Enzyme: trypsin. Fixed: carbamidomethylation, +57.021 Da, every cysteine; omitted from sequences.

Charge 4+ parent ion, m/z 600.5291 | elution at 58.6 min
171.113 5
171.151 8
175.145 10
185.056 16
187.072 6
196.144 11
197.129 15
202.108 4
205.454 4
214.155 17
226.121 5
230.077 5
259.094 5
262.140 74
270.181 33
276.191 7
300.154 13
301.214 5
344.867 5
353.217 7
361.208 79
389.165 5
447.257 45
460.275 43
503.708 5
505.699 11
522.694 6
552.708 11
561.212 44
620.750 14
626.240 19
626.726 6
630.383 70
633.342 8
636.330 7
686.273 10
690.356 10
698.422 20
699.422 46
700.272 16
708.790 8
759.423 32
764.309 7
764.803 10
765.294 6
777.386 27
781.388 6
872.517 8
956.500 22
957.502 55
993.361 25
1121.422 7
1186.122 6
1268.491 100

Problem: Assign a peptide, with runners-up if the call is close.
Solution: DNDDATHSHQFMQIEGLVVDK
Confidence: near certain
Could also be: none in contention

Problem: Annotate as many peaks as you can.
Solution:
int GL: 171.113
int DA: 187.072
b2: 230.077
y2: 262.140
int GLV: 270.181
int IEG: 300.154
y3: 361.208
y4: 460.275
b10-NH3^2: 552.708
b10^2: 561.212
b11-NH3^2: 626.240
y6: 630.383
b12^2: 700.272
y7: 759.423
b13^2: 764.309
y8: 872.517
b9: 993.361
b10: 1121.422
b11: 1268.491

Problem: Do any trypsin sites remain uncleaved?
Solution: None were missed.